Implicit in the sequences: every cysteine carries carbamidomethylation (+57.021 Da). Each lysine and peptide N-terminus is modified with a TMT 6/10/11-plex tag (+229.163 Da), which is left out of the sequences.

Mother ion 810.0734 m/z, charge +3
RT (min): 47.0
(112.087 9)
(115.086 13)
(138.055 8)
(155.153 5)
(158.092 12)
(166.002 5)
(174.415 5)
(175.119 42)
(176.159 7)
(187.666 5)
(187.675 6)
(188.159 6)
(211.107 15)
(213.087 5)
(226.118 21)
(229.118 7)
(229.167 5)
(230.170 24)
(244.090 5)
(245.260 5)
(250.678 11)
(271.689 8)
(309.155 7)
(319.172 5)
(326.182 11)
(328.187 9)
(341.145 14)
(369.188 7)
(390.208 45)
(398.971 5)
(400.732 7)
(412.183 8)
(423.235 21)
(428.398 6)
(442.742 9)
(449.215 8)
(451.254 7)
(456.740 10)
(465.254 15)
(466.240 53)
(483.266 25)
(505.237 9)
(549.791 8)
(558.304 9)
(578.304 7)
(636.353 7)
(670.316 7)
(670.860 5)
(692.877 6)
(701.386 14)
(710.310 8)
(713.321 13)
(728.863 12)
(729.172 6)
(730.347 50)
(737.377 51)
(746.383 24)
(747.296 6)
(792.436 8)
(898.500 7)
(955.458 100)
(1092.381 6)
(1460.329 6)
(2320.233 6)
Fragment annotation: y1 +R at 175.119; y3 +GS at 319.172; y4 +A at 390.208; y5 +D at 505.237; y7 +PQ at 730.347; y9 +PQ at 955.458; b2^2 +RR at 271.689; b4^2 +EE at 400.732; b5^2 +E at 465.254; b7^2 +VS at 558.304; b9^2 +GV at 636.353; b11^2 +SD at 737.377; y1-17 at 158.092; y7-17 at 713.321; b5-17^2 at 456.740; b7-17^2 at 549.791; b8-17^2 at 578.304; b10-18^2 at 670.860; b11-17^2 at 728.863; int(EV-18) at 211.107; int(DP) at 213.087; int(PQ) at 226.118; int(EV) at 229.118; int(DPQ) at 341.145; int(PQDA) at 412.183; immonium R-17 at 112.087; cleaved tag at 230.170
Best match: RREEEVSGVSDPQPQDAGSR, probability 99%
Mods: only the fixed ones; Molecular formula: C95[13C]4H163N32[15N]O38; Calculated monoisotopic mass: 2427.1941 Da; Precursor mass error: +1.7 ppm; Intensity explained: 59%; Bond coverage: 11 of 19; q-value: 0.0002; Protein match: E3 SUMO-protein ligase CBX4 (CBX4, O00257); Position in protein: 327-346

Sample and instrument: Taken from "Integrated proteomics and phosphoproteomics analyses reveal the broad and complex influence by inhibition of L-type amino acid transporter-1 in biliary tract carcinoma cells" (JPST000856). The sample derives from Homo sapiens. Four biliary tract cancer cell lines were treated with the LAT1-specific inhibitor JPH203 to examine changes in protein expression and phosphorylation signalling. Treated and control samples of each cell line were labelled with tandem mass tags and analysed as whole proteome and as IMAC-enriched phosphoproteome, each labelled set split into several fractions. Conditions of this sample: strain: KKU-213; material: biliary tract cancer cells; extract: whole proteome. Digestion protease: trypsin. The spectra were recorded on Q Exactive.